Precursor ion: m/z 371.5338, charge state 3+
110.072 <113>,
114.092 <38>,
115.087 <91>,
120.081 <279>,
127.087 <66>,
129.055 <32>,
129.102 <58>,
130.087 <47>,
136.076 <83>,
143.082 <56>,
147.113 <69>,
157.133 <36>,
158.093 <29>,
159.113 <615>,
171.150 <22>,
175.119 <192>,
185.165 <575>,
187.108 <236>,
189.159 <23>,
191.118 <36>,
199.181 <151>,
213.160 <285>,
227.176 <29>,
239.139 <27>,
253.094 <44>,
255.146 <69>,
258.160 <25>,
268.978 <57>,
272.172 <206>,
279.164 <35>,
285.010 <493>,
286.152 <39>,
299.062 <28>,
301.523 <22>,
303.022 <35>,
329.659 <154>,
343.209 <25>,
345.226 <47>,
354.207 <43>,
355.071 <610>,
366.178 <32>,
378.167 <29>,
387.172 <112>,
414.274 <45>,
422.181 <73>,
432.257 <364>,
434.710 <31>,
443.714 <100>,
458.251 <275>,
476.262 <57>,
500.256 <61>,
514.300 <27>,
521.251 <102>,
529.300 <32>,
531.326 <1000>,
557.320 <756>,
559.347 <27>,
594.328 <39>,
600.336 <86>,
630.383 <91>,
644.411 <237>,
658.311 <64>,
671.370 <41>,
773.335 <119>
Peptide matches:
1) LLLDHVC(+57.02)SR (weak)
2) LLIDHVC(+57.02)SR (weak)
The I/L forms fit the peaks equally well.
Neutral mass: 1111.580 Da
Interpreted peaks for the first candidate:
175.119 → y1 +R
422.181 → y3 +C(+57.02)S
521.251 → y4 +V
658.311 → y5 +H
329.659 → y5^2
773.335 → y6 +D
387.172 → y6^2
443.714 → y7^2 +L
500.256 → y8^2 +L
227.176 → b2 +LL
158.093 → y1-NH3
378.167 → y6-H2O^2
434.710 → y7-H2O^2
199.181 → a2
110.072 → imm. H

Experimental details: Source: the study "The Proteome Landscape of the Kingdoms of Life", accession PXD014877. Conditions of this sample: organism: Gallus gallus; fraction: high-pH fraction 7. The proteins were cleaved with trypsin. How were the spectra acquired? On Q Exactive, using HCD.